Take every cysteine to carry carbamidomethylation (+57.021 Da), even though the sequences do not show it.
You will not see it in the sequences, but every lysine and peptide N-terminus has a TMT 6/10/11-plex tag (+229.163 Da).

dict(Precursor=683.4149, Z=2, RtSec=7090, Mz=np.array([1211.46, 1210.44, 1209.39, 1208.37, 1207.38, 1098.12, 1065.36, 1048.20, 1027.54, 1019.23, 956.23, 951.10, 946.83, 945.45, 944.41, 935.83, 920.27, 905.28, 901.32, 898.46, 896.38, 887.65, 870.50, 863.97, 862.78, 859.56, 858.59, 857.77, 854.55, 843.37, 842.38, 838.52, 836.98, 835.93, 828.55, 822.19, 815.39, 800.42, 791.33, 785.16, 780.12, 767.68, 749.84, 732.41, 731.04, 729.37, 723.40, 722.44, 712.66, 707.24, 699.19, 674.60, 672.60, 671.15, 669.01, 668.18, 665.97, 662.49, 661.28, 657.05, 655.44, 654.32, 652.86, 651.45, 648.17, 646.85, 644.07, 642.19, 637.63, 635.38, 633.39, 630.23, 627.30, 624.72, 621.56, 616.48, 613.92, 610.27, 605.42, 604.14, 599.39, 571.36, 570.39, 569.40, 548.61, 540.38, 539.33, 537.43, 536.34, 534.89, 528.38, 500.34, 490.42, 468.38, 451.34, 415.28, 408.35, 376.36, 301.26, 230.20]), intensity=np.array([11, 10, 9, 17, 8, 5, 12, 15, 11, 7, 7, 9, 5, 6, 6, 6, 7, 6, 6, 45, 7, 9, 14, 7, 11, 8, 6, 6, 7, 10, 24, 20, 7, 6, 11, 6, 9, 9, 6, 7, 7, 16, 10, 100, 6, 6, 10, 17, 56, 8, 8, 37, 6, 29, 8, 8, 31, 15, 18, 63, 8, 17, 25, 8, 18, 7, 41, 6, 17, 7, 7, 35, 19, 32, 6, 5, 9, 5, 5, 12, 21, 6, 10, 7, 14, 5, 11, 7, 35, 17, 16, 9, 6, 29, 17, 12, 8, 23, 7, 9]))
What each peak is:
468.38  y(4)
654.32  y(5)
767.68  y(6)
838.52  y(7)
301.26  b(1)
415.28  b(2)
528.38  b(3)
599.39  b(4)
712.66  b(5)
898.46  b(6)
451.34  y(4)-NH3
500.34  a(3)
674.60  precursor-H2O(2+)
655.44  y(5) isotope
ID: ANIALWPPVR [near certain]
Molecular formula: C62[13C]4H105N16[15N]O14 | Theoretical neutral mass: 1364.8131 Da | Mass error: +1.5 ppm | Cleavages seen: 6 of 9 | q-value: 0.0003 | Protein: TRPM8 channel-associated factor 1 (TCAF1, Q9Y4C2)

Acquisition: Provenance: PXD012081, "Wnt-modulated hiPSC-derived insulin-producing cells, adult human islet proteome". The sample under study is from Homo sapiens. Conditions of this sample: run type: fraction series; material: hiPSC-derived pancreatic endocrine cells and adult pancreatic islets (mixed in TMT pool); extract: basic pH reversed-phase peptide fraction. The peptides come from proteins digested with trypsin. Instrument = Orbitrap Fusion; fragmentation = CID. MS2 resolution: low (0.5 m/z tolerance).